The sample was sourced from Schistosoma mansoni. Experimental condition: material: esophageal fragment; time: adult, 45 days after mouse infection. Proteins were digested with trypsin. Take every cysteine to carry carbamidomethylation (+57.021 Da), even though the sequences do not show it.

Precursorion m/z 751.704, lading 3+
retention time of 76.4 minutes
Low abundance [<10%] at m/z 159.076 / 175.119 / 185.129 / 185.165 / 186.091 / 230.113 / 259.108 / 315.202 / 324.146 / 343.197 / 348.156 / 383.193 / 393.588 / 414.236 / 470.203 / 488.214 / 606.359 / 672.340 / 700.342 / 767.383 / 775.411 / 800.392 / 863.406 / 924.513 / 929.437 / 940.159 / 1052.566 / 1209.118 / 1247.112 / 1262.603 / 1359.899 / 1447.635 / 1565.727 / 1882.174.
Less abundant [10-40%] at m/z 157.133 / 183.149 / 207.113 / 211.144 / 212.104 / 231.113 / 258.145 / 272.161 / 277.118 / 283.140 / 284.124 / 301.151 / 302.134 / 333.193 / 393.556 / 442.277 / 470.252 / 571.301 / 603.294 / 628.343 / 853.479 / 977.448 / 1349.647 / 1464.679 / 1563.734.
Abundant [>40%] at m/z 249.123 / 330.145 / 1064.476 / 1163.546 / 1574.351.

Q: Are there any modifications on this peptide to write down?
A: Modifications to report: none.

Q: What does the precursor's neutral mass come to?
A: 2252.090 Da, i.e. (m/z − 1.00728) × 3.

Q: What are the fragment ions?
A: 333.193 (y2) | 470.252 (y3) | 571.301 (y4) | 700.342 (y5) | 863.406 (y6) | 977.448 (y7) | 1064.476 (y8) | 1163.546 (y9) | 1262.603 (y10) | 1349.647 (y11) | 1464.679 (y12) | 1563.734 (y13) | 277.118 (b2) | 348.156 (b3) | 1447.635 (y12-17) | 259.108 (b2-18) | 330.145 (b3-18) | 488.214 (b5-18) | 672.340 (b7-18) | 249.123 (a2) | 157.133 (internal AI-28) | 159.076 (internal AS) | 185.129 (internal AI) | 212.104 (internal AAS-18) | 230.113 (internal AAS) | 272.161 (internal SAI) | 283.140 (internal VSN-18) | 284.124 (internal VDS-18) | 301.151 (internal VSN) | 302.134 (internal VDS) | 324.146 (internal HW) | 343.197 (internal ASAI)

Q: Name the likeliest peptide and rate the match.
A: EFAASAIVDSVVSNYETHWK
Reliability: highly likely, 90%